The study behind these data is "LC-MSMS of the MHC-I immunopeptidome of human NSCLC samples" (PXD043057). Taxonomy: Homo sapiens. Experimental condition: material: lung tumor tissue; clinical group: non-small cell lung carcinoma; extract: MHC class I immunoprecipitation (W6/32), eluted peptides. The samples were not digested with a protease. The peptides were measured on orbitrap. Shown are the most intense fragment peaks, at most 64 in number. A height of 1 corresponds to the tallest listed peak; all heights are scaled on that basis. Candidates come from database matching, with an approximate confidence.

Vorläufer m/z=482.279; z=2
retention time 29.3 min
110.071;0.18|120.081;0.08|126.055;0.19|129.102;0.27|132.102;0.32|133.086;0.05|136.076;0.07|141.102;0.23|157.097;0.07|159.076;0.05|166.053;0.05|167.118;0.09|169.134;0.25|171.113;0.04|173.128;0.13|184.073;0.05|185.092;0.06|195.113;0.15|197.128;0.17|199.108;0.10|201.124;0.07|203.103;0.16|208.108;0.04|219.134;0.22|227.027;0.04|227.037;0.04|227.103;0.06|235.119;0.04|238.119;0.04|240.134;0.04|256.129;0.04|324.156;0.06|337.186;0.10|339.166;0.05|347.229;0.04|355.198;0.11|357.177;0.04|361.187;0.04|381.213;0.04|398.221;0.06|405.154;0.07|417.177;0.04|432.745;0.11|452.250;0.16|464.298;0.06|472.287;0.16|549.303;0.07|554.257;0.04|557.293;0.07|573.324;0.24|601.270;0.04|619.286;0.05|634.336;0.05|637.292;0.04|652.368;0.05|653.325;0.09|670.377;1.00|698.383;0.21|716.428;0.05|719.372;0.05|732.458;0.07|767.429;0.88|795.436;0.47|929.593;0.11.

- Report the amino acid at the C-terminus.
  Leucine or isoleucine, i.e. L/I.

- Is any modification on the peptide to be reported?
  Nope.

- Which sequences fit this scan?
  VPPPPEKSL 99%

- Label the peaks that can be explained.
  132.102,y1
167.118,int(PP-CO)
169.134,a2
195.113,int(PP)
197.128,b2
199.108,int(PE-CO)
201.124,y2-H2O
219.134,y2
227.103,int(PE)
324.156,int(PPE)
337.186,int(PEK-H2O)
347.229,y3
355.198,int(PEK)
432.745,y8++
452.250,int(PPEK)
549.303,int(PPPEK)
573.324,y5
652.368,y6-H2O
670.377,y6
767.429,y7

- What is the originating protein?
  Sorting nexin-1 (SNX1, Q13596), residues 208 to 216.